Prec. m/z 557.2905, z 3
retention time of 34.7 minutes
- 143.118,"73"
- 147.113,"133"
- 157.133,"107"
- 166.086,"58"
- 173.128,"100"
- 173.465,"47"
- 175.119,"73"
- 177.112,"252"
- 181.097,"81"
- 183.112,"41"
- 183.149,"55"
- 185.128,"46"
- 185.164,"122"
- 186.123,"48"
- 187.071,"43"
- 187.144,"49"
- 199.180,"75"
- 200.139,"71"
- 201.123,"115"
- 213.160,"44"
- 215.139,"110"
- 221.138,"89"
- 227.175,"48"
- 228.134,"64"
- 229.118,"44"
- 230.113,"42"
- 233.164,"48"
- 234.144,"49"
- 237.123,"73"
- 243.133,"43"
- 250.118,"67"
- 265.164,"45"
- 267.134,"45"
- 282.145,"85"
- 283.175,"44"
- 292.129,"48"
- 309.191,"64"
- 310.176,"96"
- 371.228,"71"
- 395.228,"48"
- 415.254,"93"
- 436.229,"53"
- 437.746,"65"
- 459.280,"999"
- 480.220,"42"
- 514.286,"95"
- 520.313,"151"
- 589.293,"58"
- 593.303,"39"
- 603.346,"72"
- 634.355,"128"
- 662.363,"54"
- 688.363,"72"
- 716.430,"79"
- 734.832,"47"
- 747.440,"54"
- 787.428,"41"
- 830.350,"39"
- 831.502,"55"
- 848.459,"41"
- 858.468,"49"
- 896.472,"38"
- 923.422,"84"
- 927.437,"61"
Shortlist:
* VQDHITNDINPLYK (confidence 0.99)
Calculated mass: 1668.8471 Da
Mass error: +1.5 ppm
Share of listed intensity explained: 16%
Cleavages seen: 8 of 13
Observed mass: 1668.850 Da
Marked peaks: y4 520.31, y1 147.11, y5 634.36, y2 310.18, b8 923.42, a2 200.14, b2 228.13, y6 747.44, b4 480.22, b5 593.30

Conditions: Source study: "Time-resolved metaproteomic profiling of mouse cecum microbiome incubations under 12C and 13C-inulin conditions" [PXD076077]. Peptides were generated by digestion with trypsin. Instrument and fragmentation method: Orbitrap Fusion, HCD.